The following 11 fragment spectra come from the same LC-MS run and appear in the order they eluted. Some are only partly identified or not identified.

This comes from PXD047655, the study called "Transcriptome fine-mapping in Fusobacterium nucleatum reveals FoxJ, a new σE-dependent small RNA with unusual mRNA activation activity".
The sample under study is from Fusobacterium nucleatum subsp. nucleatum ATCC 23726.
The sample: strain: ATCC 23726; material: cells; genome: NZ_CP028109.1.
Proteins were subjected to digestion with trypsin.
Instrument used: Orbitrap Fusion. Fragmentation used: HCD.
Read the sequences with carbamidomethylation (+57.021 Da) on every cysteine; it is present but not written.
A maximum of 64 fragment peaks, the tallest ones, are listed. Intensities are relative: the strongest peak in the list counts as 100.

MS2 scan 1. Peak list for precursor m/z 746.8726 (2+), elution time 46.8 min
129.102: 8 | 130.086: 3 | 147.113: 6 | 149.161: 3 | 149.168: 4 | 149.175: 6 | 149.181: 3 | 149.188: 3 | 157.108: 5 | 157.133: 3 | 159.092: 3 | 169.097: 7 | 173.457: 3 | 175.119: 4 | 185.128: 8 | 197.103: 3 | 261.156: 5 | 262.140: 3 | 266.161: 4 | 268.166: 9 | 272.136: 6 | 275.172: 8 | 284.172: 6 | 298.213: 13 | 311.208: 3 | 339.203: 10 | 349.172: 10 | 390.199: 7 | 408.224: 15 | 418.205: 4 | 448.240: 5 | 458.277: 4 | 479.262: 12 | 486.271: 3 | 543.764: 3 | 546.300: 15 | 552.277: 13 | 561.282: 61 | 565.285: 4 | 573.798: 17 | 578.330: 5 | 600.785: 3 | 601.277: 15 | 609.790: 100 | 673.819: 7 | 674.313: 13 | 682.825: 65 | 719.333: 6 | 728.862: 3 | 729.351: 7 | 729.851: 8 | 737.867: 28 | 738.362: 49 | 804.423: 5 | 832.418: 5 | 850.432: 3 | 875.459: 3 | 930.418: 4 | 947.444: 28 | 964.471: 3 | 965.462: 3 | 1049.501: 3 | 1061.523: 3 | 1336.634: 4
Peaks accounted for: 609.79 -> b11(2+), 738.36 -> precursor-NH3(2+), 737.87 -> precursor-H2O(2+), 947.44 -> b9, 601.28 -> b11-NH3(2+), 546.30 -> y5, 552.28 -> b10(2+), 275.17 -> y3, 129.10 -> y1-H2O, 390.20 -> y4, 673.82 -> b13(2+), 147.11 -> y1, 719.33 -> b7, 272.14 -> internal DR, 832.42 -> b8, 804.42 -> a8, 1336.63 -> y13, 930.42 -> b9-NH3, 543.76 -> b10-NH3(2+), 600.79 -> b11-H2O(2+), 1049.50 -> y10, 197.10 -> b2-NH3, 130.09 -> y1-NH3
Call: RGMVSGMIDRN(+0.98)GAK [99%]
PTMs: deamidation on N11 | Elemental formula: C59H105N21O20S2 | Source protein: Elongation factor G (fusA, Q8R602)

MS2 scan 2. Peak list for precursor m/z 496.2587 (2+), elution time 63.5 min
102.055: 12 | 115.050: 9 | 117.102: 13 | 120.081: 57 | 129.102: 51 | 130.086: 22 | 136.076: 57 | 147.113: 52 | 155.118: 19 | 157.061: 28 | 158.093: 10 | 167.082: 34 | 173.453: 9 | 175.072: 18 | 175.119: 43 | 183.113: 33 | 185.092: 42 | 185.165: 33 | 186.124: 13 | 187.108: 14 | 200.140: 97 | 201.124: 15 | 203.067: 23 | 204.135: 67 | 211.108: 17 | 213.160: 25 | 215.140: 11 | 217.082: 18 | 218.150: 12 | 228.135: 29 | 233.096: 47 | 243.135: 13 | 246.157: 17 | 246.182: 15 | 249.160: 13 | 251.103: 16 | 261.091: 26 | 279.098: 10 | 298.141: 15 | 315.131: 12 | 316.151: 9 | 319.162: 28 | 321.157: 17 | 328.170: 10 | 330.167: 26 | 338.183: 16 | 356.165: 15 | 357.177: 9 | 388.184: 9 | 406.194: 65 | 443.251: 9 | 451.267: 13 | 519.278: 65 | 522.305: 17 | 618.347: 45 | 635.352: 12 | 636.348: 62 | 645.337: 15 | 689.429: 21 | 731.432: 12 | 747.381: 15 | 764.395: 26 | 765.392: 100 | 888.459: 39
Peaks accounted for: 204.14 -> y2, 406.19 -> y4, 519.28 -> y5, 147.11 -> y1, 129.10 -> y1-H2O, 233.10 -> a2, 618.35 -> y6, 319.16 -> y3, 261.09 -> b2, 130.09 -> y1-NH3, 356.17 -> b3-H2O, 298.14 -> internal LSN(+0.98)-H2O, 187.11 -> y2-NH3, 186.12 -> y2-H2O, 102.06 -> a1, 731.43 -> y7, 316.15 -> internal LSN(+0.98), 388.18 -> y4-H2O
Call: EMIVLSN(+0.98)GK [99%]
PTMs: deamidation on N7 | Elemental formula: C42H74N10O15S | Source protein: Putative acyl carrier protein (HMPREF0397_0910, D5RCH5)

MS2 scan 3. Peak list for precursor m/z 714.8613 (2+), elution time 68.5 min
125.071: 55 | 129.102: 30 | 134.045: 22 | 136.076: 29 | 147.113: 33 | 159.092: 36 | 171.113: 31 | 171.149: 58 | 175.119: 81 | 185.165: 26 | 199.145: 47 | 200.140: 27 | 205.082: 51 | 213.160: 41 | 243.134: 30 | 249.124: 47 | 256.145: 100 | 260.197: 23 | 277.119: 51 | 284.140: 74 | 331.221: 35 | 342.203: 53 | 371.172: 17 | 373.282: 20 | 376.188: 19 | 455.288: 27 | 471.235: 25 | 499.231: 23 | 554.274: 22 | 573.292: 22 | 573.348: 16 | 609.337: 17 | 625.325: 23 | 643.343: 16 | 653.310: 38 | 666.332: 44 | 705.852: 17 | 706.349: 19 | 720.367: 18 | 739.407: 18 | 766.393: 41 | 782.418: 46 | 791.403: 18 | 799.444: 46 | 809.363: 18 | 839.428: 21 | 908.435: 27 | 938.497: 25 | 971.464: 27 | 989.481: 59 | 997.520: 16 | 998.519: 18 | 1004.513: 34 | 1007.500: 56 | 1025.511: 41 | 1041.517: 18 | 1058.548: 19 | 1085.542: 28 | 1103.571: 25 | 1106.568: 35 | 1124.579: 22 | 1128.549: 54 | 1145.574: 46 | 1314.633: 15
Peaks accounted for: 256.15 -> a2, 175.12 -> y1, 284.14 -> b2, 1128.55 -> y10-NH3, 799.44 -> y6, 782.42 -> y6-NH3, 1145.57 -> y10, 666.33 -> y11(2+), 159.09 -> imm W, 331.22 -> y2, 471.24 -> a5, 499.23 -> b5, 573.29 -> y10(2+), 706.35 -> precursor-NH3(2+), 1058.55 -> y9, 1041.52 -> y9-NH3, 705.85 -> precursor-H2O(2+), 371.17 -> b3, 573.35 -> y4, 1314.63 -> y11-NH3
Call: PWSGAMPEIERR [99%]
PTMs: none | Elemental formula: C62H97N19O18S | Source protein: R-phenyllactate dehydratase, medium subunit (fldB, D5RC20)

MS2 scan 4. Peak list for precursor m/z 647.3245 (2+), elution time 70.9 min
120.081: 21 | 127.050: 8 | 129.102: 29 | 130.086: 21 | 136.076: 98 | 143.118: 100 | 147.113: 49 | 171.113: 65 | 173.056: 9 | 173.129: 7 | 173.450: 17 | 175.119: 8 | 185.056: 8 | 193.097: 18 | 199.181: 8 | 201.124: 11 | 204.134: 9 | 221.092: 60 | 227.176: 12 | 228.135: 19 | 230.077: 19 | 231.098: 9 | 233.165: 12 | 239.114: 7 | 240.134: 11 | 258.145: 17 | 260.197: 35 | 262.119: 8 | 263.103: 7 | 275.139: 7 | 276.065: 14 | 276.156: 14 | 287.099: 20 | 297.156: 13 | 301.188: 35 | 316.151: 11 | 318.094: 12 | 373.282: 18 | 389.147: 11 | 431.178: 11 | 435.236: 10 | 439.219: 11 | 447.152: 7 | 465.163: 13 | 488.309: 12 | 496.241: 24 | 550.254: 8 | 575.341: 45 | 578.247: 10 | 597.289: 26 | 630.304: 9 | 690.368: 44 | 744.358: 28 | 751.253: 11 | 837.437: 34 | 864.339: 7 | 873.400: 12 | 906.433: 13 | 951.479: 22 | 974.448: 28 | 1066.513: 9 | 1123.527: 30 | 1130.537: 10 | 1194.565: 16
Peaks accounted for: 143.12 -> a2, 171.11 -> b2, 147.11 -> y1, 575.34 -> y5, 690.37 -> y6, 260.20 -> y2, 837.44 -> y7, 1123.53 -> y10, 129.10 -> y1-H2O, 951.48 -> y8, 120.08 -> imm F, 130.09 -> y1-NH3, 287.10 -> internal GN(+0.98)N, 228.14 -> b3, 230.08 -> internal N(+0.98)N, 373.28 -> y3, 1194.57 -> y11, 465.16 -> internal FDSD, 318.09 -> internal DSD, 488.31 -> y4, 227.18 -> internal II, 316.15 -> internal SDI, 431.18 -> internal DSDI, 1066.51 -> y9, 173.06 -> internal GN(+0.98), 199.18 -> internal II-CO, 262.12 -> internal NF, 263.10 -> internal FD
Call: VAGN(+0.98)NFDSDIIK [90%]
PTMs: deamidation on N4 | Elemental formula: C56H88N14O21 | Source protein: Cell shape-determining protein MreB (ppx2, D5RB70)

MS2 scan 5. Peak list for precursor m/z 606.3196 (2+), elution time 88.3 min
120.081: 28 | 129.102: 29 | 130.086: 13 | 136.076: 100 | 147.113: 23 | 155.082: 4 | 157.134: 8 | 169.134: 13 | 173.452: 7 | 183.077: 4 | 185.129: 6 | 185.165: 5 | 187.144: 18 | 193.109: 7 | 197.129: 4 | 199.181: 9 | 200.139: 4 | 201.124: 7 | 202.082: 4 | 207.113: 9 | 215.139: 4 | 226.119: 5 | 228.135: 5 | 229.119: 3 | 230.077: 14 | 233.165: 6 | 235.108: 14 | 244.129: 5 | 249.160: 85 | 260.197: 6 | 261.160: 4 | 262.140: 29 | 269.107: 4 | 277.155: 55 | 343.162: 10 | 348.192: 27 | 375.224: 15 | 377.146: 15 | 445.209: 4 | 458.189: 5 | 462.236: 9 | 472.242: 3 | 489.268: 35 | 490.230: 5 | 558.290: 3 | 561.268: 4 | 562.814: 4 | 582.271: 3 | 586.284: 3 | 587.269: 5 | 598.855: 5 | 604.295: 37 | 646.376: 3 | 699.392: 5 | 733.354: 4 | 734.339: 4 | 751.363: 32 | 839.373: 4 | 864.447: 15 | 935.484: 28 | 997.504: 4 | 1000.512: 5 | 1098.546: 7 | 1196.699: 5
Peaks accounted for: 136.08 -> imm Y, 249.16 -> a2, 277.16 -> b2, 604.30 -> y5, 489.27 -> y4, 751.36 -> y6, 129.10 -> y1-H2O, 262.14 -> y2, 120.08 -> imm F, 935.48 -> y8, 348.19 -> b3, 147.11 -> y1, 375.22 -> y3, 377.15 -> internal FN(+0.98)N, 864.45 -> y7, 230.08 -> internal N(+0.98)N, 235.11 -> internal YA, 130.09 -> y1-NH3, 343.16 -> internal N(+0.98)NI, 207.11 -> internal YA-CO, 157.13 -> internal AL-CO, 201.12 -> internal ID-CO, 1098.55 -> y9, 233.17 -> internal LF-CO, 185.13 -> internal AL, 490.23 -> internal LFN(+0.98)N, 587.27 -> y5-NH3, 228.14 -> internal NI, 458.19 -> internal N(+0.98)NID, 244.13 -> y2-H2O, 200.14 -> internal NI-CO, 261.16 -> internal LF, 202.08 -> internal N(+0.98)N-CO, 733.35 -> y6-H2O, 734.34 -> y6-NH3, 586.28 -> y5-H2O, 472.24 -> y4-NH3, 229.12 -> internal ID
Call: IYALFN(+0.98)NIDK [95%]
PTMs: deamidation on N6 | Elemental formula: C57H86N12O17 | Source protein: Tryptophan--tRNA ligase (trpS, Q8RGA3)

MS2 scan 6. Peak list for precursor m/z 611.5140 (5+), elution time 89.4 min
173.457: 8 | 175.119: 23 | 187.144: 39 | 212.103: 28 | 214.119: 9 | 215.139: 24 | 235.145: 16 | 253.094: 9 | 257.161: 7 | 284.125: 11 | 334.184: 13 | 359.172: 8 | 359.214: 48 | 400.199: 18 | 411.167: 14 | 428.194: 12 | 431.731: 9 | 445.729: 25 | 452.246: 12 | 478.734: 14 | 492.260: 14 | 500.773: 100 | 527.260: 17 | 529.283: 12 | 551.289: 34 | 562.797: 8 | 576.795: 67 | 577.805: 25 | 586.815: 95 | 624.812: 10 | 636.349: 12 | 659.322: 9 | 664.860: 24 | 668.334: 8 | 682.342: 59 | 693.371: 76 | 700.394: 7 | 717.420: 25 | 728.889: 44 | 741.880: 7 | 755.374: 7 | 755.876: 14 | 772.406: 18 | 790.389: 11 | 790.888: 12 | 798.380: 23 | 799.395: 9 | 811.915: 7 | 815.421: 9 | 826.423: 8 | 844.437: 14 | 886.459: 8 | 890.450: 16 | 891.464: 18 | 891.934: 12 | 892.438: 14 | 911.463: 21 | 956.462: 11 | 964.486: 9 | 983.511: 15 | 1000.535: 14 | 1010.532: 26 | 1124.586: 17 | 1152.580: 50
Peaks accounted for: 500.77 -> y9(2+), 586.82 -> y11(2+), 693.37 -> y14(2+), 576.80 -> b10(2+), 682.34 -> b12(2+), 1152.58 -> b10, 359.21 -> y6(2+), 728.89 -> y15(2+), 212.10 -> internal PN, 717.42 -> y6, 577.81 -> y11-H2O(2+), 664.86 -> y13(2+), 175.12 -> y1, 772.41 -> y16(2+), 400.20 -> b3, 527.26 -> b9(2+), 1124.59 -> a10, 235.15 -> a2, 983.51 -> y9-NH3, 892.44 -> b17(2+) iso1, 478.73 -> b8(2+), 1000.54 -> y9, 492.26 -> y9-NH3(2+), 755.88 -> b13(2+), 334.18 -> y9(3+), 636.35 -> y12(2+), 790.89 -> b14-H2O(2+) iso1, 891.93 -> b17(2+), 452.25 -> y8(2+), 790.39 -> b14-H2O(2+), 284.13 -> internal PAD, 956.46 -> b8, 815.42 -> y7-NH3, 253.09 -> internal HD, 214.12 -> internal GGV, 799.40 -> b14(2+), 359.17 -> internal PNF, 886.46 -> y8-NH3, 700.39 -> y6-NH3
Call: YVHDN(+0.98)GRLPVPNFSAGGVATPADAALMRR [90%]
PTMs: deamidation on N5 | Elemental formula: C133H209N41O40S | Source protein: Pyridoxal 5'-phosphate synthase subunit PdxS (pdxS, Q8RDP7)

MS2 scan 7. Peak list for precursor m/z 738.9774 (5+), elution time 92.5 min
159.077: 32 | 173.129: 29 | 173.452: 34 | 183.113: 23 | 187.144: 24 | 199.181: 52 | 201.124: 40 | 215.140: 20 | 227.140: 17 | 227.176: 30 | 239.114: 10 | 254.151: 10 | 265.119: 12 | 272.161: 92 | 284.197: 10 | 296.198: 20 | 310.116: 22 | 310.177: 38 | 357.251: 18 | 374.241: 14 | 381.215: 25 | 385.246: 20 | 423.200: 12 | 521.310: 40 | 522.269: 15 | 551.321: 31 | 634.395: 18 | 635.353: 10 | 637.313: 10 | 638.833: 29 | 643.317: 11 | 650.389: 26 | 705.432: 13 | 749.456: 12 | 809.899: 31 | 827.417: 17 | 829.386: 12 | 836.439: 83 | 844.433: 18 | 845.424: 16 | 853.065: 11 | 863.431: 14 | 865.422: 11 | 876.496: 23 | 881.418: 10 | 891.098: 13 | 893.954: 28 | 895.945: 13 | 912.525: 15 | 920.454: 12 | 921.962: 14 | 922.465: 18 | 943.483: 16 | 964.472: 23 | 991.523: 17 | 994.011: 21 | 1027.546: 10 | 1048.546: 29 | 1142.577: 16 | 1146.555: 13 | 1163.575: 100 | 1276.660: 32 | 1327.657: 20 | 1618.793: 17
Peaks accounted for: 272.16 -> b3, 310.18 -> y2, 159.08 -> b2, 809.90 -> y15(2+), 551.32 -> y5, 650.39 -> y6, 381.22 -> y3, 964.47 -> y18(2+), 310.12 -> internal GDH, 385.25 -> b4, 1327.66 -> y12, 357.25 -> a4, 1618.79 -> y15, 845.42 -> y16(2+), 1142.58 -> y10, 912.53 -> y8, 891.10 -> y27(3+), 895.95 -> y17(2+), 749.46 -> y7, 423.20 -> internal LGDH, 643.32 -> y18(3+), 1027.55 -> y9, 284.20 -> internal GLI, 254.15 -> b3-H2O
Call: TGLIILGDHVTADAGTGAVHTAPGHGQDDYVVGLAYK with an M+1 precursor [90%]
PTMs: none | Elemental formula: C163H253N45O53 | Source protein: Isoleucine--tRNA ligase (ileS, Q8RH47)

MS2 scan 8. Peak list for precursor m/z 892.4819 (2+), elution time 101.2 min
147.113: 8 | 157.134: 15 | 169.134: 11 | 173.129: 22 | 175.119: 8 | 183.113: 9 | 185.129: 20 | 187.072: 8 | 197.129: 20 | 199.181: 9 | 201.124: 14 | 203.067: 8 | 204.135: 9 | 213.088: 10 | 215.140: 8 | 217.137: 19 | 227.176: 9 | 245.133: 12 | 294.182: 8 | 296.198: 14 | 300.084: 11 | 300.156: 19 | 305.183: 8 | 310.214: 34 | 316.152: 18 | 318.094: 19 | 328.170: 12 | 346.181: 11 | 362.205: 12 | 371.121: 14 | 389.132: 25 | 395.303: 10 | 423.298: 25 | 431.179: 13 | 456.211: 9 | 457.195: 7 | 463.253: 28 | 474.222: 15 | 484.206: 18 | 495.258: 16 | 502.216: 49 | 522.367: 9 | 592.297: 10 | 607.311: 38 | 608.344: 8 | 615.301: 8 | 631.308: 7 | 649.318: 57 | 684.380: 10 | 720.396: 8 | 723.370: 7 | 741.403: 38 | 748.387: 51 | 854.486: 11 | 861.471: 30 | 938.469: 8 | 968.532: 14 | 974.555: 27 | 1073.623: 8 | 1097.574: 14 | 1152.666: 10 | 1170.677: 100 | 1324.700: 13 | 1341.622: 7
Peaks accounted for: 741.40 -> y7, 217.14 -> a2, 1097.57 -> y10, 968.53 -> y9, 1324.70 -> y12, 328.17 -> b3-H2O, 245.13 -> b2, 346.18 -> b3, 854.49 -> y8, 684.38 -> y6, 175.12 -> y1
Call: MITINLENIGPNVAQR with an M+1 precursor [90%]
PTMs: none | Elemental formula: C76H131N23O24S | Source protein: Cell division protein SepF (HMPREF0397_0207, D5RAH2)

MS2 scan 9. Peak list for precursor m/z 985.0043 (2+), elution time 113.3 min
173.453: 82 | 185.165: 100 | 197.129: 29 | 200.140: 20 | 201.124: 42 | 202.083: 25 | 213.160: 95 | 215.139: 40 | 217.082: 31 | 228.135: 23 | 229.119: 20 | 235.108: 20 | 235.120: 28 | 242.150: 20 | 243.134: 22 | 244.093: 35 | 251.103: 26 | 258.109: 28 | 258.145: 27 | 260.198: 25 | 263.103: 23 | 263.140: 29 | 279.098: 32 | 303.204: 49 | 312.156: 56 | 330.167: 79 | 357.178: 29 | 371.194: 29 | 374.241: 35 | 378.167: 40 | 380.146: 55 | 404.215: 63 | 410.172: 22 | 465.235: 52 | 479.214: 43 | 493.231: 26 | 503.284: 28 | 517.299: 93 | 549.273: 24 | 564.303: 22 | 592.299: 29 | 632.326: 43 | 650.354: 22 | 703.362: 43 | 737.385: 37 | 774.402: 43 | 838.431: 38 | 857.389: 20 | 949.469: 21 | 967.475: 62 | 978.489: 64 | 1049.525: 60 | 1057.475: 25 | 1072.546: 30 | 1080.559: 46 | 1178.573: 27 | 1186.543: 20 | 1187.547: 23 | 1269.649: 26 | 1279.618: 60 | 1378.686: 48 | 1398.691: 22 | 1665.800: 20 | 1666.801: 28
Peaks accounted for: 303.20 -> y3, 1072.55 -> b10, 1666.80 -> b15 iso1, 549.27 -> y5, 1665.80 -> b15
Call: GMRIEGVLSEFTVMDGVK with an M+1 precursor [30%]

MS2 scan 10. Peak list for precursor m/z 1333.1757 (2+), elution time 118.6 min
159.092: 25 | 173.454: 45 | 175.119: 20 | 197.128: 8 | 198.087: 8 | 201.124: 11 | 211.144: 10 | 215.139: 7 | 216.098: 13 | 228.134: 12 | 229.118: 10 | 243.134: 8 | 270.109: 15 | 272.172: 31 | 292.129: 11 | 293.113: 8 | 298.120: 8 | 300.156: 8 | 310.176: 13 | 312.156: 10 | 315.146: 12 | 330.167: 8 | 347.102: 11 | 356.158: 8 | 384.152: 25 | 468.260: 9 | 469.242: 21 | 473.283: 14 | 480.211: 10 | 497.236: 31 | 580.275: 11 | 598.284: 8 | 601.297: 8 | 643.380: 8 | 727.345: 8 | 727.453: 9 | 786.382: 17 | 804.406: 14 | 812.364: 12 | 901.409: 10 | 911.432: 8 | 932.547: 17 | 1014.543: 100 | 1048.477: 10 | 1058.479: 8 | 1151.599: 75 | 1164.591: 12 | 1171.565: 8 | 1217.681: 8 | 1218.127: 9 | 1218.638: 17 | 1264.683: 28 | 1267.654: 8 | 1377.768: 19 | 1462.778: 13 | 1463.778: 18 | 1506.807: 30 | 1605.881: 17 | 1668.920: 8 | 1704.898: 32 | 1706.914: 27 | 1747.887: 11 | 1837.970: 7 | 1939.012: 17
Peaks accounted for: 1014.54 -> y9, 1151.60 -> y10, 497.24 -> internal PGDNI, 1506.81 -> y13, 1264.68 -> y11, 1706.91 -> y15, 384.15 -> internal PGDN, 175.12 -> y1, 1377.77 -> y12, 1218.64 -> y22(2+) iso1, 1605.88 -> y14, 1939.01 -> y17, 270.11 -> internal PGD, 473.28 -> y4, 804.41 -> y7, 312.16 -> internal TVE-H2O, 1218.13 -> y22(2+), 598.28 -> internal PGDNIT, 330.17 -> internal TVE, 727.35 -> b7, 1837.97 -> y16
Call: VMPGDNITMTVELIHPIAMEQGLR [99%]
PTMs: none | Elemental formula: C115H193N31O35S3 | Source protein: Elongation factor Tu (tuf, Q8R603)

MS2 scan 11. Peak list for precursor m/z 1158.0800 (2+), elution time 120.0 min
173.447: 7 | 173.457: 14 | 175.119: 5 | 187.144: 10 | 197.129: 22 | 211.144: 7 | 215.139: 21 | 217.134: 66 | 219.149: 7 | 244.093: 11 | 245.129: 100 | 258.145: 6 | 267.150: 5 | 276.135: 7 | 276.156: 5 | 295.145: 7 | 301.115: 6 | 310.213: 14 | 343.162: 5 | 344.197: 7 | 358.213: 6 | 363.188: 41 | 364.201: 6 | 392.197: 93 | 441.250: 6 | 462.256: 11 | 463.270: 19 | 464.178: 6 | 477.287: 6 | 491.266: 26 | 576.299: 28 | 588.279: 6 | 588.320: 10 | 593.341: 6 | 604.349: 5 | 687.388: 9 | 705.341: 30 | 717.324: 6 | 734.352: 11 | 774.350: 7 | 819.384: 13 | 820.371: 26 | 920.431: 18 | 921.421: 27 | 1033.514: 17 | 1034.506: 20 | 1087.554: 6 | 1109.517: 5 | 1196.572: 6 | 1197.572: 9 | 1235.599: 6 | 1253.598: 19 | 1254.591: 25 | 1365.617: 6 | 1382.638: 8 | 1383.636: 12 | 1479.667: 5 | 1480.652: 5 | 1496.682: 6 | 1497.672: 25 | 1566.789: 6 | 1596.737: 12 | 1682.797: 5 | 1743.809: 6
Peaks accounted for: 392.20 -> internal PFF, 363.19 -> y3, 705.34 -> y6, 576.30 -> y5, 921.42 -> y8, 491.27 -> internal PFFV, 820.37 -> y7, 1497.67 -> y13, 1254.59 -> y11, 197.13 -> b2-H2O, 215.14 -> b2, 1034.51 -> y9, 310.21 -> b3-H2O, 1383.64 -> y12, 1596.74 -> y14, 462.26 -> y4, 734.35 -> internal PFFVNE, 187.14 -> a2, 1197.57 -> y10, 358.21 -> internal IPF, 258.15 -> y2-H2O, 301.12 -> internal NEG, 1743.81 -> y15, 464.18 -> internal NEGY, 1365.62 -> y12-H2O, 276.16 -> y2, 1480.65 -> y13-NH3, 343.16 -> internal VNE, 1479.67 -> y13-H2O
Call: LTIPFFVNEGYLTN(+0.98)ENVSEK [75%]; or LTIPFFVN(+0.98)EGYLTNENVSEK [15%]
Source protein: Glutamate--tRNA ligase (gltX, Q8RDZ8)